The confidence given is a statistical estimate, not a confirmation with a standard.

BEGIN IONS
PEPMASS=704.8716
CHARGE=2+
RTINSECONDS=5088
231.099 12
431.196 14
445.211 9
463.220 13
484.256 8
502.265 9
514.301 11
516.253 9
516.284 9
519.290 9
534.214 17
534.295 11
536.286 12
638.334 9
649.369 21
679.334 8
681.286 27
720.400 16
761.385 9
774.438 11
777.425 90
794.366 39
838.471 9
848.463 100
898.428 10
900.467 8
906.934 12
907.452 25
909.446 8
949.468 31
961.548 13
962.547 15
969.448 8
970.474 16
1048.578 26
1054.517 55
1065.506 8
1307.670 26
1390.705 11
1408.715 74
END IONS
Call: TPGVFILFDEDR (prob. 90%)
Mods: none
Calculated mass: 1407.7034 Da
Mass error: +17.9 ppm
Intensity explained: 35%
Bond coverage: 6 of 11
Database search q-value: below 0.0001
Species: Homo sapiens
Observed mass: 1407.729 Da
Residues whose order the peaks leave open: P2-V4, D9-R12
Peak assignments: 484.256 b_5-18 | 502.265 b_5 | 514.301 internal PGVFI | 534.214 y_4 | 681.286 y_5 | 794.366 y_6 | 907.452 y_7 | 1054.517 y_8 | 1307.670 y_11 | 1408.715 parent

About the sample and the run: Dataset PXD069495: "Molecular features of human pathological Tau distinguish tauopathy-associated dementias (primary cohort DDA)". The sample comes from Homo sapiens. Recorded for this sample: material: cerebral cortex; clinical group: chronic traumatic encephalopathy; extract: sarkosyl-insoluble fraction. The enzyme used for digestion was trypsin. The peptides were measured on timsTOF Pro.